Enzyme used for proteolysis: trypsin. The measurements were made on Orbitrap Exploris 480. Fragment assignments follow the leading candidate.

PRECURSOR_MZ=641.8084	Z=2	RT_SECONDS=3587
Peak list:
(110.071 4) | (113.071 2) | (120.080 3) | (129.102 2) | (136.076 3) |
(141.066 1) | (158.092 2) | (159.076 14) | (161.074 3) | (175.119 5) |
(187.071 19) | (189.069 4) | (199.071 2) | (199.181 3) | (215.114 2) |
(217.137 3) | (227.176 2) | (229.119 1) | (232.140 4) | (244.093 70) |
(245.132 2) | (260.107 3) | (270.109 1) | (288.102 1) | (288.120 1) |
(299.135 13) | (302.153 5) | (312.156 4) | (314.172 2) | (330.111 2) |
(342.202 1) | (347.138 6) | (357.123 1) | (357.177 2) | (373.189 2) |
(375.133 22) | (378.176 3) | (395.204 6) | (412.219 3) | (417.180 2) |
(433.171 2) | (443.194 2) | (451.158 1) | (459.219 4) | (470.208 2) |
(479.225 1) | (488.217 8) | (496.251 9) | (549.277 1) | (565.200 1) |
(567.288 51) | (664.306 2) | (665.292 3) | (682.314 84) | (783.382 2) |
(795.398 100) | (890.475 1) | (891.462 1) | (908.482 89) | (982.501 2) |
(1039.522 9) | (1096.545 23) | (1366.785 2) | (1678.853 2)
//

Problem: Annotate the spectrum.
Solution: [(175.119, "y1"), (232.140, "y2"), (395.204, "y3"), (496.251, "y4"), (567.288, "y5"), (682.314, "y6"), (795.398, "y7"), (908.482, "y8"), (1039.522, "y9"), (1096.545, "y10"), (187.071, "b2"), (244.093, "b3"), (375.133, "b4"), (488.217, "b5"), (158.092, "y1-17"), (215.114, "y2-17"), (378.176, "y3-17"), (479.225, "y4-17"), (549.277, "y5-18"), (664.306, "y6-18"), (665.292, "y6-17"), (890.475, "y8-18"), (891.462, "y8-17"), (357.123, "b4-18"), (470.208, "b5-18"), (159.076, "a2"), (347.138, "a4"), (161.074, "int(GM-28)"), (189.069, "int(GM)"), (199.181, "int(LI-28)"), (217.137, "int(ML-28)"), (227.176, "int(LI)"), (229.119, "int(ID)"), (245.132, "int(ML)"), (260.107, "int(AGM)"), (270.109, "int(DAT-18)"), (288.120, "int(DAT)"), (302.153, "int(GML)"), (342.202, "int(LID)"), (373.189, "int(AGML)"), (136.076, "imm(Y)")]

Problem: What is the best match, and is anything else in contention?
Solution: DAGMLIDATYGR 0.99

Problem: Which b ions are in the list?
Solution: b2, b3, b4 and b5.

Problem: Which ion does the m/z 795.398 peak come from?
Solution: The ion y7 gives the peak at m/z 795.398; it corresponds to the last 7 residues (IDATYGR), charge 1+.

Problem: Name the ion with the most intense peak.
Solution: m/z: 795.398 | Ion: y7 | Description: the last 7 residues (IDATYGR), charge 1+

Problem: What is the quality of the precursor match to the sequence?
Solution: Theoretical m/z 641.8084; mass error -0.1 ppm.